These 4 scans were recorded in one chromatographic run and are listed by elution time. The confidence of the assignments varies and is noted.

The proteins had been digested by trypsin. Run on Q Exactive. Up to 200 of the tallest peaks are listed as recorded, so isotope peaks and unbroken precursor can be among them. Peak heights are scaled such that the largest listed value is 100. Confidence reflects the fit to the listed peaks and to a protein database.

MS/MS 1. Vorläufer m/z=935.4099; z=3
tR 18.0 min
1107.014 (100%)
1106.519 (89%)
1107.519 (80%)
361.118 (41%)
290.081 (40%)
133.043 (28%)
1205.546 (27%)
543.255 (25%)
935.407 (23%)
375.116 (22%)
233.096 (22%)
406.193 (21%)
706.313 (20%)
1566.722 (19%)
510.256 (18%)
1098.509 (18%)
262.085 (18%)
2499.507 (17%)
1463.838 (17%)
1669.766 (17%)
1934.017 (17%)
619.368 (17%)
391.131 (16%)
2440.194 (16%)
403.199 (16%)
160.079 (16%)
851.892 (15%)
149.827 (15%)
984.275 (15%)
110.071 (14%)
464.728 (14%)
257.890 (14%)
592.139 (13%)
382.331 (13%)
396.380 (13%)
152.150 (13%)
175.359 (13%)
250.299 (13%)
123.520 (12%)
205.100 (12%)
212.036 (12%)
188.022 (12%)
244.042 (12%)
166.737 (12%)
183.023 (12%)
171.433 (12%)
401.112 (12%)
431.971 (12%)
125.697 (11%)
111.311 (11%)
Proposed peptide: MTC[+57.0215]EAPPSVEHGTTTPSSEVYHSGDK
Reliability: fairly confident, 90%
Modified residues: carbamidomethylation on C3
Matched intensity: 55%
Marked peaks: y21 2+ 13C 1107.014, y21 2+ 1106.519, y21 2+ 13C2 1107.519, int(C[+57.0215]EA) 361.118, immonium C(cam) 133.043, y11 1205.546, y5 543.255, p 3+ 935.407, b3-H2O 375.116, b2 233.096, y4 406.193, y6 706.313, int(PPSVE) 510.256, int(TC[+57.0215]E) 391.131, y7 2+ 403.199, y16 2+ 851.892, immonium H 110.071, a2 205.100

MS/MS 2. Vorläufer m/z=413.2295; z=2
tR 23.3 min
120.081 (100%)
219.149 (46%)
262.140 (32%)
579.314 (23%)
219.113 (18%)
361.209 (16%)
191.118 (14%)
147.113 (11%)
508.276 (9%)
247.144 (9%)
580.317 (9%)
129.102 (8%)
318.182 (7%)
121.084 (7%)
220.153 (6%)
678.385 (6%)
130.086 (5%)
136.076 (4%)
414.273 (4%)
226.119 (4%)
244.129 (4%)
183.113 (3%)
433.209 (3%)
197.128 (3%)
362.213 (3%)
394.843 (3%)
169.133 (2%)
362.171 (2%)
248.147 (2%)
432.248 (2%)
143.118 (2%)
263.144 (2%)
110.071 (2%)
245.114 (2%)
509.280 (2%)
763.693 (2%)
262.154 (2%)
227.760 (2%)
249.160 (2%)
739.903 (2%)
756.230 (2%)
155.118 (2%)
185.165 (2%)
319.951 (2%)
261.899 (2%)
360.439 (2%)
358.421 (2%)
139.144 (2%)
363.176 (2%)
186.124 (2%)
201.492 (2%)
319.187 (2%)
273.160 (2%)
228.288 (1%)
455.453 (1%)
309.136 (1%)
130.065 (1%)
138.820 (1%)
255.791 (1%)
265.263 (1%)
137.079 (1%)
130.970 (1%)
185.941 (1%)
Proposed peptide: FVGFLDK
Reliability: tentative, 60%
Other candidates: another sequence or form (tentative, 40%)
Marked peaks: immonium F 120.081, a2 219.149, y2 262.140, y5 579.314, y1 147.113, b2 247.144, y5 13C 580.317, y1-H2O 129.102, int(GFL) 318.182, immonium F 13C 121.084, a2 13C 220.153, y6 678.385, y1-NH3 130.086, y2-H2O 244.129, int(GFLD) 433.209, b2 13C 248.147, y2 13C 263.144, y2-NH3 245.114, int(GFL) 13C 319.187

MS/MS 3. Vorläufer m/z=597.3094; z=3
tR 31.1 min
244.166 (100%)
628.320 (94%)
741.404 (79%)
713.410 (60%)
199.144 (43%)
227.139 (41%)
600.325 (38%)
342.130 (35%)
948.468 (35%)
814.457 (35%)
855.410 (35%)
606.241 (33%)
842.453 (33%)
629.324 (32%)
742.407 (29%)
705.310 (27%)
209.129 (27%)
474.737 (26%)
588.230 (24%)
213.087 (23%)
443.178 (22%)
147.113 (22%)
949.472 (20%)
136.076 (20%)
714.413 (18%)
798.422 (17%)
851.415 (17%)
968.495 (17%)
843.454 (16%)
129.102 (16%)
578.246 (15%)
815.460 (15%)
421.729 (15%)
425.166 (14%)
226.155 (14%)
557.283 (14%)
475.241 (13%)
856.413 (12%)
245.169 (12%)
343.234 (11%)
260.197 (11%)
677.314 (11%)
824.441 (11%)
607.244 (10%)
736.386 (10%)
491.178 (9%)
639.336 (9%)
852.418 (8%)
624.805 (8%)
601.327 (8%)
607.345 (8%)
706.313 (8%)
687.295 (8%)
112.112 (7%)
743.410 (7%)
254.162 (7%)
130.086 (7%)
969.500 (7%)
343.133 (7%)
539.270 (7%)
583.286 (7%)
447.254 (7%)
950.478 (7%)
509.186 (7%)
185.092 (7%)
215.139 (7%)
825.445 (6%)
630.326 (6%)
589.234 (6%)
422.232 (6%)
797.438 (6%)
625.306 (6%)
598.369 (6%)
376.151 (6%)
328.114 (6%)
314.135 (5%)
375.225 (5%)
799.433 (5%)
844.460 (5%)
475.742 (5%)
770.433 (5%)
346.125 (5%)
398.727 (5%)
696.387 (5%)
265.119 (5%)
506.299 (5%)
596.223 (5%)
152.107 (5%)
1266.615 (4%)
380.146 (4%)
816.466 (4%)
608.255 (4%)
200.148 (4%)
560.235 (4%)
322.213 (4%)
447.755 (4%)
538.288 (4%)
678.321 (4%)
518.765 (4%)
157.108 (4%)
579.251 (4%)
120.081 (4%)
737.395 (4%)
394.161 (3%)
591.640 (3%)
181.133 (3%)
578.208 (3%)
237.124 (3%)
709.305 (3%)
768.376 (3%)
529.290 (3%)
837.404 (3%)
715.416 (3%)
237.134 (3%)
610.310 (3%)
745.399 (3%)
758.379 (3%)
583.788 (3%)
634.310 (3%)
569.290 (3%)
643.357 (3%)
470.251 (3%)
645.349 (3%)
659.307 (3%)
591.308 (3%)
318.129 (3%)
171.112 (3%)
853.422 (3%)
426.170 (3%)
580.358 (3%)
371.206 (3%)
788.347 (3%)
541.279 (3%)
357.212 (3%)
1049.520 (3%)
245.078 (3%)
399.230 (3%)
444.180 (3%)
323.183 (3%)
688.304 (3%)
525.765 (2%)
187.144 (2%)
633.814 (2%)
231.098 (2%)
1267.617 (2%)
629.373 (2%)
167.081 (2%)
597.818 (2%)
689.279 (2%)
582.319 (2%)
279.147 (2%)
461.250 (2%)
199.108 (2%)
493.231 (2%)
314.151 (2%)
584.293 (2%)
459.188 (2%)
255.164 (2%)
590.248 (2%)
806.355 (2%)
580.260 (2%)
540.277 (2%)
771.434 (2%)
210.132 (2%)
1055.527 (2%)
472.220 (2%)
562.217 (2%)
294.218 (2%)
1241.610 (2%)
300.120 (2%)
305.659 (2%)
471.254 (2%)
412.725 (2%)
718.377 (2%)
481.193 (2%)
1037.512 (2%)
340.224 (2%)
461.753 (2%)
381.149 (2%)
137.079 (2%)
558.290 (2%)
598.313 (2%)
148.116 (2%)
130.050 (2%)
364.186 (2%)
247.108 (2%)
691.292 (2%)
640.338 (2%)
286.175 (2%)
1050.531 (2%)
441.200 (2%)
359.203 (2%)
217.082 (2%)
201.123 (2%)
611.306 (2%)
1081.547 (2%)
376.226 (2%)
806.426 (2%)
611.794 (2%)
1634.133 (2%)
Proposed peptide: no peptide assigned

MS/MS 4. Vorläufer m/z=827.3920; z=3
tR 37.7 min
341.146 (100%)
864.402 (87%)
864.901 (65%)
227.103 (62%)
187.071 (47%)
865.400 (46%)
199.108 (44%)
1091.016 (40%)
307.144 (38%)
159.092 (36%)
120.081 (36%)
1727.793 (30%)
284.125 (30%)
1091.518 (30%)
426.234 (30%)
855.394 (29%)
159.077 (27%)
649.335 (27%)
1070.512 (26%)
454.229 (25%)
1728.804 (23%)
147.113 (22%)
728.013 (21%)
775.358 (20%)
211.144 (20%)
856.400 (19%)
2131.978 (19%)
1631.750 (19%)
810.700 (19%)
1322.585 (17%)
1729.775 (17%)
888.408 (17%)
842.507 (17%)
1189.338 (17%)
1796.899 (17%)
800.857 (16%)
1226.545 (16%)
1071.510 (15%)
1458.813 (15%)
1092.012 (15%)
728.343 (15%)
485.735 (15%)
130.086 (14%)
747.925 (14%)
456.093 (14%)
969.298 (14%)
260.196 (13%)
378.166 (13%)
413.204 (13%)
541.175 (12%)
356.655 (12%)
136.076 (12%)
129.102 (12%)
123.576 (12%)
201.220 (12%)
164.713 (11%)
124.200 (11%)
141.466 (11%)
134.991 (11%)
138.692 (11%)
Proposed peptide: unassigned